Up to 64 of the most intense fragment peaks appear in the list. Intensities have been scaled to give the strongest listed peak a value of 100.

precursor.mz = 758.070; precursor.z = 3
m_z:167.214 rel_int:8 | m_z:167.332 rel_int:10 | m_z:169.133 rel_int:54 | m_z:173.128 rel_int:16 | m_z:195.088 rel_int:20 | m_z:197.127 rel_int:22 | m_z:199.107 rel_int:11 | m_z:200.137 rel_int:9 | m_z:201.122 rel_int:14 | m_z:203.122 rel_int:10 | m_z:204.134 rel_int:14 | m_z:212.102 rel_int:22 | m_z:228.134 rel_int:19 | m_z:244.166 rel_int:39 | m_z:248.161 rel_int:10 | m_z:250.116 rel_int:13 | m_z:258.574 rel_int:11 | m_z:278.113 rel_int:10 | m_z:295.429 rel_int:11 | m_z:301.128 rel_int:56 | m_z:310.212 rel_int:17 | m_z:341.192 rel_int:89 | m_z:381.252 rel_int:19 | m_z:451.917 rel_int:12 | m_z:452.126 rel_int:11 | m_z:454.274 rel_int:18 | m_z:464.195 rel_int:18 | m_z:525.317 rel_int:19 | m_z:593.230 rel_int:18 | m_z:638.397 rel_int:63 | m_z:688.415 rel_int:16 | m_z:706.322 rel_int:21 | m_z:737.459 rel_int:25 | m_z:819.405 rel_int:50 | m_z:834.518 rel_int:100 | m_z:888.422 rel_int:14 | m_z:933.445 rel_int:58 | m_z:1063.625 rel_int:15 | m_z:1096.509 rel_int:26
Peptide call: YHYELLNYIDLPVLAIHGK as its M+1 isotope
Probability: 0.80
Competing matches: YHYELLN(+0.98)YIDLPVLAIHGK [0.10]
The extra dalton could be deamidation or an isotope peak.
Measured neutral mass: 2271.188 Da (M+1 peak)
Labelled peaks, assuming the first:
m_z:167.214 rel_int:8 ion:? | m_z:167.332 rel_int:10 ion:? | m_z:169.133 rel_int:54 ion:PV-CO internal | m_z:173.128 rel_int:16 ion:? | m_z:195.088 rel_int:20 ion:HG internal | m_z:197.127 rel_int:22 ion:PV internal | m_z:199.107 rel_int:11 ion:? | m_z:200.137 rel_int:9 ion:LN-CO internal | m_z:201.122 rel_int:14 ion:? | m_z:203.122 rel_int:10 ion:? | m_z:204.134 rel_int:14 ion:y_2 | m_z:212.102 rel_int:22 ion:? | m_z:228.134 rel_int:19 ion:LN internal | m_z:244.166 rel_int:39 ion:? | m_z:248.161 rel_int:10 ion:? | m_z:250.116 rel_int:13 ion:NY-CO internal | m_z:258.574 rel_int:11 ion:? | m_z:278.113 rel_int:10 ion:NY internal | m_z:295.429 rel_int:11 ion:? | m_z:301.128 rel_int:56 ion:b_2 | m_z:310.212 rel_int:17 ion:LPV internal | m_z:341.192 rel_int:89 ion:y_3 | m_z:381.252 rel_int:19 ion:PVLA internal | m_z:451.917 rel_int:12 ion:? | m_z:452.126 rel_int:11 ion:? | m_z:454.274 rel_int:18 ion:y_4 | m_z:464.195 rel_int:18 ion:b_3 | m_z:525.317 rel_int:19 ion:y_5 | m_z:593.230 rel_int:18 ion:b_4 | m_z:638.397 rel_int:63 ion:y_6 | m_z:688.415 rel_int:16 ion:? | m_z:706.322 rel_int:21 ion:b_5 | m_z:737.459 rel_int:25 ion:y_7 | m_z:819.405 rel_int:50 ion:b_6 | m_z:834.518 rel_int:100 ion:y_8 | m_z:888.422 rel_int:14 ion:? | m_z:933.445 rel_int:58 ion:b_7 | m_z:1063.625 rel_int:15 ion:? | m_z:1096.509 rel_int:26 ion:b_8

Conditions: Sample source (organism): Homo sapiens. Proteolytic enzyme: trypsin. Fragment ions were generated by HCD.